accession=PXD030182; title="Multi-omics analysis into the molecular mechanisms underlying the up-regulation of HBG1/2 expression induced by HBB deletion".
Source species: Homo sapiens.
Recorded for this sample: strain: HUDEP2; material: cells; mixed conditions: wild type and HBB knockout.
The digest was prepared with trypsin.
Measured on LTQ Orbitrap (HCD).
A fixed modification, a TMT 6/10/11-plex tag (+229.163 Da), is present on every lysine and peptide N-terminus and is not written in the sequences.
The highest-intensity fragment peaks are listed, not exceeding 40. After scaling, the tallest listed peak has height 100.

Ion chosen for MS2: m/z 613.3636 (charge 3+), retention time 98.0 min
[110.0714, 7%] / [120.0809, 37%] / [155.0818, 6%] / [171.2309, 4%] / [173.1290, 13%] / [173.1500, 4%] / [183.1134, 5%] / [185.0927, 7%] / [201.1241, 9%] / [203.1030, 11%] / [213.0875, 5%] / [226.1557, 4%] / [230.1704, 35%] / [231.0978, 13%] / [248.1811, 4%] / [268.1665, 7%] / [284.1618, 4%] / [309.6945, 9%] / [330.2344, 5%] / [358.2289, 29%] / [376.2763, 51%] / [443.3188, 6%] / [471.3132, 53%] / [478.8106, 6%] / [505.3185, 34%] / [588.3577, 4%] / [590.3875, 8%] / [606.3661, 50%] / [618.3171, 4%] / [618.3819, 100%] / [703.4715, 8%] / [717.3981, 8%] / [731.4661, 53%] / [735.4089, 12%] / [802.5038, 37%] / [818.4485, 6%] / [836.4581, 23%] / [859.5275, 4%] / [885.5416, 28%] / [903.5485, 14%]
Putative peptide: QLFIATVTETEK - 0.99
Molecular formula: C78[13C]8H142N16[15N]2O25; Error: +4.7 ppm; Share of listed intensity explained: 90%; Backbone bonds with an ion: 11 of 11; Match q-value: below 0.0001
Assigned peaks:
| m/z | ion |
|---|---|
| 120.08 | imm. F |
| 173.13 | int(TV-CO) |
| 183.11 | int(TV-H2O) |
| 201.12 | int(TV) |
| 203.10 | int(TE-CO) |
| 213.09 | int(TE-H2O) |
| 230.17 | whole tag |
| 231.10 | int(TE) |
| 330.23 | a1 |
| 358.23 | b1 |
| 376.28 | y1 |
| 443.32 | a2 |
| 471.31 | b2 |
| 505.32 | y2 |
| 588.36 | y3-H2O |
| 590.39 | a3 |
| 606.37 | y3 |
| 618.38 | b3 |
| 703.47 | a4 |
| 717.40 | y4-H2O |
| 731.47 | b4 |
| 735.41 | y4 |
| 802.50 | b5 |
| 818.45 | y5-H2O |
| 836.46 | y5 |
| 885.54 | b6-H2O |
| 903.55 | b6 |